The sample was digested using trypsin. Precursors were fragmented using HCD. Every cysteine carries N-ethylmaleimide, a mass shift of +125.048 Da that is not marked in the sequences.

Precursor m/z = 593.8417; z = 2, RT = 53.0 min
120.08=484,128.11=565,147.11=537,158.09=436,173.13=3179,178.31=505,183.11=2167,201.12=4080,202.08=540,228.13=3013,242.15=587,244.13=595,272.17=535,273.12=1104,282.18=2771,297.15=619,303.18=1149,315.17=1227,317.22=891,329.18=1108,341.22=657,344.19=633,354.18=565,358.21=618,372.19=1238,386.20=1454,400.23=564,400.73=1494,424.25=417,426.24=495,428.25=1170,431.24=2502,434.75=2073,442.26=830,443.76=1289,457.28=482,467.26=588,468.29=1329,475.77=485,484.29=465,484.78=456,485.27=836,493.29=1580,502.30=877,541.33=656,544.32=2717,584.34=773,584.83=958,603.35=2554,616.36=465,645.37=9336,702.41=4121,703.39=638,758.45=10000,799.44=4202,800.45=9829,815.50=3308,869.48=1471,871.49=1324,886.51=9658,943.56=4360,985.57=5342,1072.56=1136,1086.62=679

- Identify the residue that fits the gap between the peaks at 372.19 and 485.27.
  The spacing comes out at 113.08. That corresponds to leucine or isoleucine (L/I), residue mass 113.08.

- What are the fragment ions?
  y1+ at 147.11 | y5+ at 502.30 | y6+ at 603.35 | y7+ at 702.41 | y8+ at 815.50 | y10+ at 943.56 | b3+ at 244.13 | b5+ at 372.19 | b6+ at 485.27 | b7+ at 584.34 | y4-NH3+ at 428.25 | b5-H2O+ at 354.18 | b6-H2O+ at 467.26 | a5+ at 344.19 | a6+ at 457.28 | prec-H2O++ at 584.83

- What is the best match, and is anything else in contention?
    SGVGALVTGNALK - 99%

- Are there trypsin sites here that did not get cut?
  No, none.